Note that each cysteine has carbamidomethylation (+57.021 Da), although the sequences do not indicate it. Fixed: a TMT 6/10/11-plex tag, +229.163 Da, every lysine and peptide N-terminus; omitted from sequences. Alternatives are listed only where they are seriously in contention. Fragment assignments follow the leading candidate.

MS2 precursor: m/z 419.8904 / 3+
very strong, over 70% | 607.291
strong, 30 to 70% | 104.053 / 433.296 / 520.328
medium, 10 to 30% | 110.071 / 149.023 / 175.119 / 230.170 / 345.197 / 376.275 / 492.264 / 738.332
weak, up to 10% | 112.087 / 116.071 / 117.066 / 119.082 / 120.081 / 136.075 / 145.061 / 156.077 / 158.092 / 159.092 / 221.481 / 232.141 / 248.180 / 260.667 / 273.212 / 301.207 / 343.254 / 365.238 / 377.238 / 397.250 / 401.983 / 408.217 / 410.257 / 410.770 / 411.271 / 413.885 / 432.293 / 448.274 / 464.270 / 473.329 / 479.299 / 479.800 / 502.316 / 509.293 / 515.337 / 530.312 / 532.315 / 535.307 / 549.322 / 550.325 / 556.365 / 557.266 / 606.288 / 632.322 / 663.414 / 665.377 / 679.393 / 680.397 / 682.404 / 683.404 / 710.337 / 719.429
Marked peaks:
104.05: M immonium
117.07: int SG-CO
120.08: F immonium
145.06: int SG
230.17: tag ion
260.67: y3++
345.20: b1
376.28: y1
413.89: precursor-H2O+++
433.30: y2
464.27: a2
492.26: b2
502.32: y3-H2O
520.33: y3
607.29: b3
710.34: a4
738.33: b4
Call: DFDMSGK
P(correct): 0.99
Modified residues: only the fixed ones
Formula: C49[13C]8H90N10[15N]2O17S
Calculated mass: 1256.6477 Da
Precursor error: +1.4 ppm
Explained intensity: 64%
Bonds covered: 6 of 6
Protein match: inorganic diphosphatase (DQK91_20870, A0A6M4XCM7)
Species: Oceanidesulfovibrio marinus
Residues the ladder does not order: none

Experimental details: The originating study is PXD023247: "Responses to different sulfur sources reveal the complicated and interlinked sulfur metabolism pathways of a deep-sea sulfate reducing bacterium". The sample comes from Oceanidesulfovibrio marinus. Conditions of this sample: run type: fraction series; strain: CS1; material: cells. The proteins were cleaved with trypsin. MS2 spectra: HCD, acquired on Q Exactive Plus.